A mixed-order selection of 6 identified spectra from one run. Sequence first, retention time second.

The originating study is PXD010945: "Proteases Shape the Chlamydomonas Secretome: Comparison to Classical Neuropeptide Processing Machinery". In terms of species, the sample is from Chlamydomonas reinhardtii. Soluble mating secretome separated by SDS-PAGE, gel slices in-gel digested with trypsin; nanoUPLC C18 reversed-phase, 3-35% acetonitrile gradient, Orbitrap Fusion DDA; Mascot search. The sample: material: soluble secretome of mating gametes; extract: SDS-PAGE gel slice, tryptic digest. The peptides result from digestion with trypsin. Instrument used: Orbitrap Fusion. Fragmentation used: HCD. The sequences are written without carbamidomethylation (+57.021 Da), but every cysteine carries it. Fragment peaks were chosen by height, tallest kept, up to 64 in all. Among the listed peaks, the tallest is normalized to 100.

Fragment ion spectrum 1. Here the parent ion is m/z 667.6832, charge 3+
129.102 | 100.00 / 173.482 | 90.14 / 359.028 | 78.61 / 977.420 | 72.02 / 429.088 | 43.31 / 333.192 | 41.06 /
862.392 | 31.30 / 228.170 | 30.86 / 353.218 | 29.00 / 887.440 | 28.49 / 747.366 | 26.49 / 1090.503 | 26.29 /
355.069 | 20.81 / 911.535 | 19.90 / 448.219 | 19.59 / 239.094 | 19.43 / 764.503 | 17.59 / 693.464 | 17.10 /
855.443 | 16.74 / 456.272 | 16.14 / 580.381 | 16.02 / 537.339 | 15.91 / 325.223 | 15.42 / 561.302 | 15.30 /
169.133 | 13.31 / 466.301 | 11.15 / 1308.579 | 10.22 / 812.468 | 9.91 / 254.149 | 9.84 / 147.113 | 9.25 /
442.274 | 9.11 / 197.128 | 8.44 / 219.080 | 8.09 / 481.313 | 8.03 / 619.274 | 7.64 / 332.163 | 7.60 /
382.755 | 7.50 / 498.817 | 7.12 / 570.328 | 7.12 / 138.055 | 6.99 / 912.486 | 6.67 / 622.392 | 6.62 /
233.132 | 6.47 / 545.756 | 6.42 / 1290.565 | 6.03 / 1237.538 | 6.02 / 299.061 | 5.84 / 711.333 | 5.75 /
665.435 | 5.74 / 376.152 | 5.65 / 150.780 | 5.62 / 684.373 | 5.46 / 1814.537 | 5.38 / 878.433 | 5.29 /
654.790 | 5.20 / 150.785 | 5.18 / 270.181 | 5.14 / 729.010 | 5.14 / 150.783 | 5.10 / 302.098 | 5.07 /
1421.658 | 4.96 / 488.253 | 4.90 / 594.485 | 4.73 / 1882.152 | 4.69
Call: VKPVGVLAM[Oxidation]IDDGELDWK
Estimated confidence: very high
Explained peaks:
m/z 129.102: y1-H2O
m/z 147.113: y1
m/z 169.133: PV-CO internal
m/z 197.128: PV internal
m/z 219.080: AM[Oxidation] internal
m/z 228.170: b2
m/z 254.149: PVG internal
m/z 270.181: GVL internal
m/z 302.098: DGE internal
m/z 325.223: b3
m/z 332.163: LAM[Oxidation] internal
m/z 333.192: y2
m/z 353.218: PVGV internal
m/z 376.152: M[Oxidation]ID internal
m/z 382.755: b8²⁺
m/z 448.219: y3
m/z 456.272: b9²⁺
m/z 466.301: PVGVL internal
m/z 481.313: b5
m/z 537.339: PVGVLA internal
m/z 545.756: y9²⁺
m/z 561.302: y4
m/z 570.328: b11²⁺
m/z 580.381: b6
m/z 619.274: y10²⁺
m/z 654.790: y11²⁺
m/z 693.464: b7
m/z 711.333: y12²⁺
m/z 747.366: y6
m/z 764.503: b8
m/z 855.443: y16-CH4SO²⁺
m/z 862.392: y7
m/z 878.433: y16-H2O²⁺
m/z 887.440: y16²⁺
m/z 911.535: b9
m/z 977.420: y8
m/z 1090.503: y9
m/z 1237.538: y10
m/z 1290.565: y11-H2O
m/z 1308.579: y11
m/z 1421.658: y12
Elution time: 105.4 minutes

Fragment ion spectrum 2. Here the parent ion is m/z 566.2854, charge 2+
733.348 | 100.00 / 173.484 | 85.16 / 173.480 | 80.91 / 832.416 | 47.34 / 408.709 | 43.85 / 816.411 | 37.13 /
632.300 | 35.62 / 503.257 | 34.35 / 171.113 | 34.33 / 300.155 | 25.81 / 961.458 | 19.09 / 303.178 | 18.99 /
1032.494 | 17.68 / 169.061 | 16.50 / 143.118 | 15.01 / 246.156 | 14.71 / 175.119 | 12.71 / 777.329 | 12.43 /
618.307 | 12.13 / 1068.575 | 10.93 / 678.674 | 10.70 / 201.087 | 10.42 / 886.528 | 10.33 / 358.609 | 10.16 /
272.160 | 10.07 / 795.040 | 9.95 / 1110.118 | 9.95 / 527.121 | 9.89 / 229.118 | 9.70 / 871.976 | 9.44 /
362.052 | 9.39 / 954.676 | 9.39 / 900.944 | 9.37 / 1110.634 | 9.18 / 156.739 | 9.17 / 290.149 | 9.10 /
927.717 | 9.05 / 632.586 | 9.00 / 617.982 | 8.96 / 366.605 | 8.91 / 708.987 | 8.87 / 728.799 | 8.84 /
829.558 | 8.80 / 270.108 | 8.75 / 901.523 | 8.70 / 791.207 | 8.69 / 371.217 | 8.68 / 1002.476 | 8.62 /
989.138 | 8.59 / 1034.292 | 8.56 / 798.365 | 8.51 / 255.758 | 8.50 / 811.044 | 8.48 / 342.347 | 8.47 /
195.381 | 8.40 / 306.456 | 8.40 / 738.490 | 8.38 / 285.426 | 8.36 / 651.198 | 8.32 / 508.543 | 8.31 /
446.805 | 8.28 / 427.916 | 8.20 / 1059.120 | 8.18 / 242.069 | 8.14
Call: VAEVTEGAEAR
Estimated confidence: very high
Explained peaks:
m/z 143.118: a2
m/z 171.113: b2
m/z 175.119: y1
m/z 246.156: y2
m/z 272.160: a3
m/z 300.155: b3
m/z 503.257: y5
m/z 632.300: y6
m/z 733.348: y7
m/z 832.416: y8
m/z 961.458: y9
m/z 1032.494: y10
Elution time: 27.5 minutes

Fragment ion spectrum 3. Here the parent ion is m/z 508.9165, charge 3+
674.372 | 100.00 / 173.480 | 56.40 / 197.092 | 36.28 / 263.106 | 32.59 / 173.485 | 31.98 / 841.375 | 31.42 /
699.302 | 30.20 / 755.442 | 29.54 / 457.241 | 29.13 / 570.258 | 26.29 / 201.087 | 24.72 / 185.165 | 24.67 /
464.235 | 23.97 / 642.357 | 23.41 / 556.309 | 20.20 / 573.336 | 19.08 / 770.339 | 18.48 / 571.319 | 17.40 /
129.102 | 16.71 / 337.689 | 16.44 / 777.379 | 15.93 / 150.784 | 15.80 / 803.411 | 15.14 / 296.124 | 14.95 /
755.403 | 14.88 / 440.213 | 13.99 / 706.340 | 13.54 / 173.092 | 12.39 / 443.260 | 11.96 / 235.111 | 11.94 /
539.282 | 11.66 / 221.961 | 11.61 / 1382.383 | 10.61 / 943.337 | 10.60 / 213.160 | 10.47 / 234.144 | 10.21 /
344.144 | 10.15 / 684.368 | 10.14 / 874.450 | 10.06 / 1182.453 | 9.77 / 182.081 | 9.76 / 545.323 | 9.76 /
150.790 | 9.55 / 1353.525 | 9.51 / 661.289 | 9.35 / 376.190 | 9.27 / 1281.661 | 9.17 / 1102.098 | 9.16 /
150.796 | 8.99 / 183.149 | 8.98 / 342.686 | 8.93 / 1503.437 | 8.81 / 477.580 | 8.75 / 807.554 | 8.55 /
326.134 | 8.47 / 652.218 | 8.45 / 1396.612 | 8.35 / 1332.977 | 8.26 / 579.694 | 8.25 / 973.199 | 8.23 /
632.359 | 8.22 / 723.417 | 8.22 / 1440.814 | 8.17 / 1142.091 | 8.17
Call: KAEQVQAAEFM[Oxidation]EK
Estimated confidence: very high
Explained peaks:
m/z 129.102: y1-H2O
m/z 342.686: b6²⁺
m/z 440.213: b4-NH3
m/z 457.241: b4
m/z 539.282: b5-NH3
m/z 556.309: b5
m/z 570.258: y4
m/z 684.368: b6
m/z 699.302: y5
m/z 706.340: y6-CH4SO
m/z 755.403: b7
m/z 770.339: y6
m/z 777.379: y7-CH4SO
m/z 841.375: y7
Elution time: 38.3 minutes

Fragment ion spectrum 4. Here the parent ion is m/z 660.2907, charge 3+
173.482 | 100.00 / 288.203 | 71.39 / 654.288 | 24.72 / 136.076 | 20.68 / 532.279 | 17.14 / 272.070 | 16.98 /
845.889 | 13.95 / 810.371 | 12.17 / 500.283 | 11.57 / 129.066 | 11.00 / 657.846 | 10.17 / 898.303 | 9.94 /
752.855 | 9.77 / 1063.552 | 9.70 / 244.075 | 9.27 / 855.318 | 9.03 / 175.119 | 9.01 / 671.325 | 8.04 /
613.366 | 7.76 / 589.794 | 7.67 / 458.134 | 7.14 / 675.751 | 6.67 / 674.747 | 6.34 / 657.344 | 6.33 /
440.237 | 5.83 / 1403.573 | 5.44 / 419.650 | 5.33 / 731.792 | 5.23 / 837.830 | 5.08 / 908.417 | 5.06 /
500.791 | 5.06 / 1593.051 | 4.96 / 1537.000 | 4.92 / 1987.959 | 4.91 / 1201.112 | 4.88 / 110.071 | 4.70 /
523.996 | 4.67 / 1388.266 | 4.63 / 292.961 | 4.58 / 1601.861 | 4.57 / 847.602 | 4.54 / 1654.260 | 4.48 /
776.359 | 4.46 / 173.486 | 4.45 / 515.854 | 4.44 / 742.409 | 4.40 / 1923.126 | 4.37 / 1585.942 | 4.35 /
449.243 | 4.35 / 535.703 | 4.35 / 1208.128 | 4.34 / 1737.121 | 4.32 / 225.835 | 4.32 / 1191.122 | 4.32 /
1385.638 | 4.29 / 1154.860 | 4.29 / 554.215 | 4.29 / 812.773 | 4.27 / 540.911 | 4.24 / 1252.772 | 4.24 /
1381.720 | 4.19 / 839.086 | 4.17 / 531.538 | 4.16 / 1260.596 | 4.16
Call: QCADYYDPSHEIPDLR
Estimated confidence: very high
Explained peaks:
m/z 110.071: Imm-H
m/z 136.076: Imm-Y
m/z 175.119: y1
m/z 272.070: b2-NH3
m/z 288.203: y2
m/z 440.237: y7²⁺
m/z 458.134: b4-NH3
m/z 500.283: y4
m/z 532.279: y9²⁺
m/z 589.794: y10²⁺
m/z 613.366: y5
m/z 654.288: prec-H2O³⁺
m/z 671.325: y11²⁺
m/z 674.747: b11-H2O²⁺
m/z 742.409: y6
m/z 752.855: y12²⁺
m/z 810.371: y13²⁺
m/z 845.889: y14²⁺
m/z 898.303: b7-H2O
m/z 1063.552: y9
Elution time: 78.8 minutes

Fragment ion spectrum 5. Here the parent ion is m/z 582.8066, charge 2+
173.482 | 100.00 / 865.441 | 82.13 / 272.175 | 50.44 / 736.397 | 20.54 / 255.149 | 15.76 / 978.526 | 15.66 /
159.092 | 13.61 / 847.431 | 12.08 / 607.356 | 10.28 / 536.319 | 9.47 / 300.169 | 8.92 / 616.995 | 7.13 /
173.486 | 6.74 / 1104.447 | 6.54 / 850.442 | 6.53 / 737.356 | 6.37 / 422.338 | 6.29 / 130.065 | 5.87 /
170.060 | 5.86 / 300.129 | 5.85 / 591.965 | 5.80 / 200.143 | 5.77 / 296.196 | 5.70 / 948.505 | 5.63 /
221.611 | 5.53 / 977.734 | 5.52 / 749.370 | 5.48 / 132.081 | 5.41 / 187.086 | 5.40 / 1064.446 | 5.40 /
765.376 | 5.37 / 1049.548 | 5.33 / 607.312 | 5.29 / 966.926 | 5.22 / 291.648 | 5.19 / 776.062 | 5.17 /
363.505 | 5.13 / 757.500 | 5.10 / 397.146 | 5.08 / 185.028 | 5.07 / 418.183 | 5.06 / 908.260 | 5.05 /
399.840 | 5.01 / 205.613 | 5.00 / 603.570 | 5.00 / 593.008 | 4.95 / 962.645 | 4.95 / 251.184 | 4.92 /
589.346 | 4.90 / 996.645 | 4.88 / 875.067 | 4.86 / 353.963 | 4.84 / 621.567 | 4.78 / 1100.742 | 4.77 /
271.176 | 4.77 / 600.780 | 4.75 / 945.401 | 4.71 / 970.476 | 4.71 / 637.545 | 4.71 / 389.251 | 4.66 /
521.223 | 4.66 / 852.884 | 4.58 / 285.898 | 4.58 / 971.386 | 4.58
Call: WIEEAFTLR
Estimated confidence: very high
Explained peaks:
m/z 159.092: Imm-W
m/z 271.176: y2-NH3
m/z 272.175: a2
m/z 300.169: b2
m/z 389.251: y3
m/z 536.319: y4
m/z 589.346: y5-H2O
m/z 607.356: y5
m/z 736.397: y6
m/z 847.431: y7-H2O
m/z 865.441: y7
m/z 978.526: y8
Elution time: 97.9 minutes

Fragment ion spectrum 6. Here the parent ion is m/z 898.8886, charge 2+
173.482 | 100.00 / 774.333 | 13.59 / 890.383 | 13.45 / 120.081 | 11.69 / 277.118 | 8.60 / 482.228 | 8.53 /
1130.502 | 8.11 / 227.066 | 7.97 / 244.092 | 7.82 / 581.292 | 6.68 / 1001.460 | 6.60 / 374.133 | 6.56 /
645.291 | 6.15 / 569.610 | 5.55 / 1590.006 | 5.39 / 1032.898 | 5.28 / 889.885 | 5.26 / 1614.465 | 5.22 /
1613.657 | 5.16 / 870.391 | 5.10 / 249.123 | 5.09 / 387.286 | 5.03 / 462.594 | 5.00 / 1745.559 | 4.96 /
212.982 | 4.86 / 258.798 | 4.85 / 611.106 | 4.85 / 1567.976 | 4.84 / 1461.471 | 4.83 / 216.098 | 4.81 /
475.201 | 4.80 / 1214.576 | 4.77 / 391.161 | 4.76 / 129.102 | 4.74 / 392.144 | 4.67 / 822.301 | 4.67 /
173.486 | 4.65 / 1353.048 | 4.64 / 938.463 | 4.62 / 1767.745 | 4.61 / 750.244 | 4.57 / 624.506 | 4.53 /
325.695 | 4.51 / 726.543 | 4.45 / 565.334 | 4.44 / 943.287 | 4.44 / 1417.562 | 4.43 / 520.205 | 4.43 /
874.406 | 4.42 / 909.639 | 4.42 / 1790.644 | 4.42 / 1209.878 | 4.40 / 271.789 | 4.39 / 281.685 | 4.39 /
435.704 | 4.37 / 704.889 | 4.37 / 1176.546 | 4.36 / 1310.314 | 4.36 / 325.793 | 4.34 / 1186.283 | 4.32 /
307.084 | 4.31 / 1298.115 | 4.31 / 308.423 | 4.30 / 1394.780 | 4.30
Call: QDFEFEQVEYSTM[Oxidation]K
Estimated confidence: very high
Explained peaks:
m/z 120.081: Imm-F
m/z 129.102: y1-H2O
m/z 216.098: a2
m/z 227.066: b2-NH3
m/z 244.092: b2
m/z 277.118: y2-NH3
m/z 374.133: b3-NH3
m/z 391.161: b3
m/z 392.144: DFE internal
m/z 482.228: y4
m/z 520.205: b4
m/z 581.292: y5-CH4SO
m/z 645.291: y5
m/z 774.333: y6
m/z 889.885: prec-H2O²⁺
m/z 1001.460: y8
m/z 1130.502: y9
Elution time: 79.3 minutes